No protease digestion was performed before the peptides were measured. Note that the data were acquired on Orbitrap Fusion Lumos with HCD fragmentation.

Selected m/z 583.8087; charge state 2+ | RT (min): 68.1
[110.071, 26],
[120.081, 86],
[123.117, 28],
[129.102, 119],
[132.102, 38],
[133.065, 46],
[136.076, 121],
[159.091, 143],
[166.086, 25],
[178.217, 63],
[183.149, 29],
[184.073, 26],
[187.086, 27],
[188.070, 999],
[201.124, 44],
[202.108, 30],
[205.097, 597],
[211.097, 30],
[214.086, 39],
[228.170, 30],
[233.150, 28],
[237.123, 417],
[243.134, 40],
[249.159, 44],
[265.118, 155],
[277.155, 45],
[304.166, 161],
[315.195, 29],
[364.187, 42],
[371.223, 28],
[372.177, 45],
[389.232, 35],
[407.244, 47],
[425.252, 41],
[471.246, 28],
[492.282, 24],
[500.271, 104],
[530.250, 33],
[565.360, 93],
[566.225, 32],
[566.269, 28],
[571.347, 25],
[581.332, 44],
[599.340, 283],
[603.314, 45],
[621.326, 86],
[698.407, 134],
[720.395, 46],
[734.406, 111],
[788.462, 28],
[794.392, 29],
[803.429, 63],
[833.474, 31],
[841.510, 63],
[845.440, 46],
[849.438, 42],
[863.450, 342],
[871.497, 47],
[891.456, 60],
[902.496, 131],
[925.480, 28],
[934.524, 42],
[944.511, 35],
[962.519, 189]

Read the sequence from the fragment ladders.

The 2+ precursor ion, m/z 583.8087, has neutral mass 1165.603 Da.

y series, C-terminal end first, starting from the mass of water plus a proton (19.018):
y1 205.097: +186.079 = W
y2 304.166: +99.069 = V
y ion 803.429: +499.263 = an open gap
y ion 902.496: +99.067 = V
From the final y ion to the full peptide (MH+): 264.11 = a gap, perhaps T + Y

Stepping through the b ions from the N-terminus, beginning from a proton (1.007):
b2 265.118: +264.111 = a gap, perhaps T + Y
b3 364.187: +99.069 = V
b4 492.282: +128.095 = K
b5 621.326: +129.044 = E
b6 734.406: +113.080 = L/I
b7 863.450: +129.044 = E
b8 962.519: +99.069 = V
Taking water and the last b ion from MH+ leaves 186.08 = W

Result: (264.111 Da)VKELEVW, incomplete where a mass is shown. I and L are not distinguished.

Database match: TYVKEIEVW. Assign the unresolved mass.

TY accounts for the 264.111 gap (calc. 264.111).
Calculated mass 1165.602 Da; observed 1165.603 Da.

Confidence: confident
Annotation: 136.08 (imm. Y) | 159.09 (imm. W) | 187.09 (y(1)-H2O) | 205.10 (y(1)) | 228.17 (int. VK) | 237.12 (a(2)) | 243.13 (int. EI) | 265.12 (b(2)) | 304.17 (y(2)) | 364.19 (b(3)) | 372.18 (int. EIE) | 471.25 (int. EIEV) | 492.28 (b(4)) | 500.27 (int. KEIE) | 603.31 (b(5)-H2O) | 621.33 (b(5)) | 734.41 (b(6)) | 803.43 (y(6)) | 845.44 (b(7)-H2O) | 863.45 (b(7)) | 902.50 (y(7)) | 934.52 (a(8)) | 944.51 (b(8)-H2O) | 962.52 (b(8))